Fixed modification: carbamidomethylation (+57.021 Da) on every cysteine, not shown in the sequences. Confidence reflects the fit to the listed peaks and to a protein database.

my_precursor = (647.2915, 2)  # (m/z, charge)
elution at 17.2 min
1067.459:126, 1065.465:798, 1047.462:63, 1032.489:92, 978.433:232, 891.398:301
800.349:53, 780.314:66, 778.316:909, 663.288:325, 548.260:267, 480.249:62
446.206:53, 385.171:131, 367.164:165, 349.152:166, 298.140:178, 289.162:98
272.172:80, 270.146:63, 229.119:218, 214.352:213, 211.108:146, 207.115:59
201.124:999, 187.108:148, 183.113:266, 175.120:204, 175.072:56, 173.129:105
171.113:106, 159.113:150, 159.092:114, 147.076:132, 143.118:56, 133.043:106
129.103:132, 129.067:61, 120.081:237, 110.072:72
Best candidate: EVSSIDDCVNR (99%)
PTMs: only the fixed ones
Elemental formula: C50H84N16O22S
Calculated mass: 1292.5667 Da
Share of listed intensity explained: 71%
Protein match: EPS8-like 3b (eps8l3b, B8JIS3)
Position in protein: 65-75
Order not shown by the fragments: E1-V2, C8-V9
Fragment ions: 133.043 = imm. C(cam), 147.076 = int SS-CO, 159.113 = int VS-CO, 175.072 = int SS, 175.120 = y1, 187.108 = int VS, 201.124 = a2, 211.108 = b2-H2O, 229.119 = b2, 289.162 = y2, 298.140 = b3-H2O, 385.171 = b4-H2O, 446.206 = y7++, 548.260 = y4, 663.288 = y5, 778.316 = y6, 891.398 = y7, 978.433 = y8, 1047.462 = y9-H2O, 1065.465 = y9

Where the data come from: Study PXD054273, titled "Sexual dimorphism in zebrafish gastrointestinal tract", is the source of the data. The biological source of the sample is Danio rerio. Sample conditions: material: gastrointestinal tract. The proteins underwent trypsin digestion. Instrument used: Q Exactive HF. Fragmentation used: HCD.